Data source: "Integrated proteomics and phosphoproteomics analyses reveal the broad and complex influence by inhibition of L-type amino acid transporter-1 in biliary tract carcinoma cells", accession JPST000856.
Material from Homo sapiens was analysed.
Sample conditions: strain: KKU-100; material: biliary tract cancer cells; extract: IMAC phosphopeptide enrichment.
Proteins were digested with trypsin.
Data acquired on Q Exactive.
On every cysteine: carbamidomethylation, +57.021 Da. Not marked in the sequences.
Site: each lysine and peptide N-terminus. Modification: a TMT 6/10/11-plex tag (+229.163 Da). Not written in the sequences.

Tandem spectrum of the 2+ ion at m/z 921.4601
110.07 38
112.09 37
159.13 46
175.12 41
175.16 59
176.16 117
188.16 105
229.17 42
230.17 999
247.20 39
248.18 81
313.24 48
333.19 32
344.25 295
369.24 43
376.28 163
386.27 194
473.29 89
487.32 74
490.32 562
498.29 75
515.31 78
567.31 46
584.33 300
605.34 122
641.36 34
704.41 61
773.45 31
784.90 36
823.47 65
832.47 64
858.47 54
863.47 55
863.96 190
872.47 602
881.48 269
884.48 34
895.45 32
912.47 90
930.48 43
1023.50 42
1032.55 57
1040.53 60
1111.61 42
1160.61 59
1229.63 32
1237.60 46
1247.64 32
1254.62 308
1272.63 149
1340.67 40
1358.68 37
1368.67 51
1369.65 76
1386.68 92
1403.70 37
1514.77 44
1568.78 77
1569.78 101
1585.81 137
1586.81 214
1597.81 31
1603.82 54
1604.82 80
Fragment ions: R-NH3 immonium = 112.09, tag ion = 230.17, y1 = 376.28, b1 = 386.27, y2-NH3 = 473.29, a2 = 487.32, y2 = 490.32, b2-NH3 = 498.29, b2 = 515.31, b3-H3PO4 = 584.33, y3 = 605.34, b4-H3PO4 = 641.36, y4 = 704.41, y5 = 832.47, parent-H3PO4(2+) = 872.47, y7 = 1032.55, b8-H3PO4 = 1040.53, y9 = 1160.61, y10-H3PO4 = 1229.63, b10-H3PO4 = 1254.62, y11-H3PO4 = 1358.68, b11-H3PO4 = 1368.67
Potential peptides: {"RES[Phospho]GAAEQVDNK": "99%"}
Modified residues: phosphorylation on S3 | Chemical formula: C67[13C]8H127N20[15N]2O29P | Calculated mass: 1840.9086 Da | Precursor error: -1.6 ppm | Share of listed intensity explained: 56% | Bond coverage: 9 of 11 | Protein match: Rabankyrin-5 (ANKFY1, Q9P2R3) | Residues: 859-870